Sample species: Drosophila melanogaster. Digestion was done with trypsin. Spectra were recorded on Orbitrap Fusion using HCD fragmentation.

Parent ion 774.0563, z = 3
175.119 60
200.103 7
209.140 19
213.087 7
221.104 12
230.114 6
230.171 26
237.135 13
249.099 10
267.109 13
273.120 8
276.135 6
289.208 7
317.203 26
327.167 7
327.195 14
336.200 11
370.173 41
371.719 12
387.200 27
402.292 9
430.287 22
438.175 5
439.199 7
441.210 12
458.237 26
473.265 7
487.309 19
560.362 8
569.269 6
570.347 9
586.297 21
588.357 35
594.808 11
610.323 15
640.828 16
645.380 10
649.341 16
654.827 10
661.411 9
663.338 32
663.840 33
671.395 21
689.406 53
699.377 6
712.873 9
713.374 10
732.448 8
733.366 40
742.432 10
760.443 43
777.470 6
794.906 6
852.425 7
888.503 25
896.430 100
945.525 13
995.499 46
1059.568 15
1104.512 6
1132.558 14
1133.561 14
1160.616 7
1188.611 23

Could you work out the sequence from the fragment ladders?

Precursor: m/z 774.0563; charge: 3+; neutral mass: 2319.147 Da.

We read the y series from the C-terminus, starting from water plus a proton (19.018):
y1 175.119: +156.101 = R
y3 387.200: +212.081 = possibly D + P
y4 458.237: +71.037 = A
y5 586.297: +128.060 = Q
y6 733.366: +147.069 = F
y7 896.430: +163.064 = Y
y8 995.499: +99.069 = V
y9 1132.558: +137.059 = H
From the final y ion to the full peptide (MH+): 1187.60 = a gap that this step does not resolve

b series from the N-terminal end, starting value H+ (1.007):
b1 317.203: +316.196 = S with the terminal +229.16
b2 430.287: +113.084 = L/I
b3 487.309: +57.022 = G
b4 588.357: +101.048 = T
b5 689.406: +101.049 = T
b6 760.443: +71.037 = A
b7 888.503: +128.060 = Q
b8 945.525: +57.022 = G
b9 1059.568: +114.043 = N
b10 1188.611: +129.043 = E

That gives [+229.1629]-SLGTTAQGNEHVYFQA[gap 212.081]R; these steps do not settle the rest. Leu and Ile weigh the same, so both are written L.

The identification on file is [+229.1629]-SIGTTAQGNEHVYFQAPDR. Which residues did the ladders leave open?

PD weighs 212.080, for the gap of 212.081.
The peptide's calculated mass is 2319.145 Da.

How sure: near certain, 99%
Interpreted peaks: [(896.430, "y7"), (175.119, "y1"), (689.406, "b5"), (995.499, "y8"), (760.443, "b6"), (370.173, "y3-NH3"), (733.366, "y6"), (588.357, "b4"), (663.840, "b11++ iso1"), (663.338, "b11++"), (387.200, "y3"), (230.171, "intact tag"), (317.203, "b1"), (458.237, "y4"), (888.503, "b7"), (1188.611, "b10"), (430.287, "b2"), (586.297, "y5"), (671.395, "b5-H2O"), (487.309, "b3"), (209.140, "int HV-CO"), (1059.568, "b9"), (1133.561, "y9 iso1"), (1132.558, "y9"), (945.525, "b8"), (237.135, "int HV"), (267.109, "int EH"), (441.210, "y4-NH3"), (713.374, "b12++ iso1"), (249.099, "int EH-H2O"), (654.827, "b11-NH3++"), (742.432, "b6-H2O"), (570.347, "b4-H2O"), (712.873, "b12++"), (402.292, "a2"), (661.411, "a5"), (560.362, "a4"), (273.120, "y2-NH3"), (732.448, "a6"), (200.103, "int AQ"), (289.208, "a1"), (213.087, "int PD"), (1160.616, "a10"), (439.199, "int YFQ"), (569.269, "y5-NH3"), (276.135, "int FQ"), (438.175, "int GNEH")]